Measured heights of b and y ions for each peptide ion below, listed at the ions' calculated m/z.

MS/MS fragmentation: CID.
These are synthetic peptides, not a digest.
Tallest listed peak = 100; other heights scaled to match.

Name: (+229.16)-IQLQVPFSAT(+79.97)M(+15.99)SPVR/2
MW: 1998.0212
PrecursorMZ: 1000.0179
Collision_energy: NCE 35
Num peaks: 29
343.254 14 b1
371.240 6 y3
458.272 11 y4
471.313 12 b2
472.699 3 y8++
546.233 3 y9++
584.397 16 b3
605.308 28 y5
644.294 1 y11++
708.323 2 y12++
712.456 52 b4
764.865 3 y13++
786.322 6 y6
811.524 100 b5
828.894 9 y14++
857.359 8 y7
908.577 9 b6
944.391 18 y8
1055.645 11 b7
1091.459 19 y9
1142.677 5 b8
1188.512 49 y10
1213.714 6 b9
1287.580 7 y11
1394.728 1 b10
1528.723 4 y13
1541.764 5 b11
1656.781 2 y14
1824.917 3 b14

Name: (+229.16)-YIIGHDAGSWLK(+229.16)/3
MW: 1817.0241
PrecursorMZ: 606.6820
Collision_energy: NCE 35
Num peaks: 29
376.276 83 y1
381.739 1 y4++
393.234 13 b1
407.245 20 b5++
464.758 96 b6++
489.360 100 y2
500.277 85 b7++
503.282 3 y7++
506.318 9 b2
528.787 83 b8++
571.811 5 y8++
572.303 60 b9++
600.322 38 y9++
619.402 10 b3
656.864 42 y10++
665.343 28 b10++
675.439 54 y3
676.423 39 b4
713.406 22 y11++
721.885 49 b11++
762.471 26 y4
813.482 9 b5
819.493 42 y5
890.530 21 y6
928.509 2 b6
999.546 1 b7
1005.557 10 y7
1056.568 4 b8
1143.600 1 b9

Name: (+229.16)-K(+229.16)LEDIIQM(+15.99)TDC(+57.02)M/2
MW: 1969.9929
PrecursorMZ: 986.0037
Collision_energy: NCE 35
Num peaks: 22
310.089 5 y2
526.164 5 y4
585.879 16 b6++
587.428 19 b1
649.908 43 b7++
673.199 11 y5
700.512 11 b2
723.426 30 b8++
773.949 19 b9++
801.258 16 y6
829.555 27 b3
831.463 70 b10++
911.478 27 b11++
914.342 8 y7
944.582 100 b4
1027.426 8 y8
1057.666 49 b5
1142.453 8 y9
1170.750 89 b6
1298.808 43 b7
1445.844 5 b8
1661.918 3 b10

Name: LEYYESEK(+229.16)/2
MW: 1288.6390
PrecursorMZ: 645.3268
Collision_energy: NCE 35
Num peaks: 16
243.134 17 b2
361.200 6 y4++
376.276 68 y1
406.197 30 b3
442.732 5 y5++
505.318 42 y2
524.263 92 y6++
569.261 22 b4
588.785 8 y7++
592.350 100 y3
698.303 39 b5
721.393 70 y4
785.335 15 b6
884.456 51 y5
914.378 22 b7
1047.520 30 y6

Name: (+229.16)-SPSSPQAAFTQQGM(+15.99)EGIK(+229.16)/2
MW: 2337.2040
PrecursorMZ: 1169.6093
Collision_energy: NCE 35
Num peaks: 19
376.276 50 y1
501.287 17 b3
546.381 67 y3
588.319 67 b4
675.424 17 y4
813.430 33 b6
879.481 33 y6
884.468 50 b7
955.505 67 b8
1011.512 100 y17++
1102.573 50 b9
1135.598 17 y8
1203.621 17 b10
1236.646 33 y9
1331.679 33 b11
1383.714 33 y10
1454.751 33 y11
1459.738 33 b12
1750.900 33 y14

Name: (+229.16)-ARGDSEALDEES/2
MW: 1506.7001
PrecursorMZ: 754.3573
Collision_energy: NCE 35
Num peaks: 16
423.219 4 b6++
457.308 2 b2
458.738 5 b7++
514.330 1 b3
515.280 8 b8++
572.793 100 b9++
629.357 16 b4
637.315 30 b10++
663.283 1 y6
701.836 59 b11++
845.431 5 b6
879.358 3 y8
916.469 5 b7
1029.553 7 b8
1144.580 6 b9
1273.622 3 b10

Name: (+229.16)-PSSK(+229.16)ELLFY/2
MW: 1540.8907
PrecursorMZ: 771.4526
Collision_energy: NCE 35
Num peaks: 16
329.150 2 y2
414.255 2 b2
429.776 4 b4++
494.297 36 b5++
501.287 3 b3
550.839 64 b6++
607.381 100 b7++
608.345 30 y8++
680.916 74 b8++
858.545 1 b4
987.588 3 b5
1041.618 2 y6
1100.672 3 b6
1128.650 2 y7
1213.756 3 b7
1215.682 2 y8

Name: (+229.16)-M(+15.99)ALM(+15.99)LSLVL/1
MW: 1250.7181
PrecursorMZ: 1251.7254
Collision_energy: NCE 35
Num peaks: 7
561.327 4 b3
708.362 4 b4
821.446 9 b5
875.527 3 y8
908.478 11 b6
1021.562 29 b7
1120.631 100 b8

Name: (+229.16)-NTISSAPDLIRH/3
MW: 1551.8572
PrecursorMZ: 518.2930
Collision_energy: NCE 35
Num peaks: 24
156.077 4 y1
213.135 4 y3++
269.677 2 y4++
312.178 5 y2
327.190 2 y5++
344.213 2 b1
375.716 100 y6++
411.235 6 y7++
425.262 9 y3
445.261 16 b2
454.751 4 y8++
498.267 10 y9++
538.346 10 y4
558.345 14 b3
645.377 7 b4
653.373 11 y5
699.401 56 b11++
732.409 16 b5
750.426 89 y6
803.446 48 b6
821.463 3 y7
908.495 3 y8
995.527 4 y9
1015.526 3 b8

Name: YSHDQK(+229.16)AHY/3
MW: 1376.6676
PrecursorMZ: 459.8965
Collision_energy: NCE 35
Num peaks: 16
182.081 23 y1
251.103 18 b2
316.127 14 b5++
319.140 23 y2
374.221 18 y4++
388.162 18 b3
390.177 91 y3
438.250 55 y5++
494.756 18 b6++
495.764 77 y6++
503.188 23 b4
530.275 64 b7++
564.293 100 y7++
598.804 91 b8++
607.809 95 y8++
747.435 5 y4

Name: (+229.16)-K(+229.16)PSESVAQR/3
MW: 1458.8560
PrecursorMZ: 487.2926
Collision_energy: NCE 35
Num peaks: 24
175.119 22 y1
280.661 100 y5++
294.218 72 b1++
303.178 3 y2
342.744 4 b2++
345.182 4 y6++
374.215 6 y3
386.260 9 b3++
388.698 2 y7++
437.225 21 y8++
450.781 54 b4++
473.283 15 y4
494.297 29 b5++
543.832 75 b6++
560.315 26 y5
579.350 90 b7++
587.428 68 b1
643.379 87 b8++
689.358 9 y6
771.513 2 b3
776.390 7 y7
873.442 64 y8
987.588 1 b5
1157.693 1 b7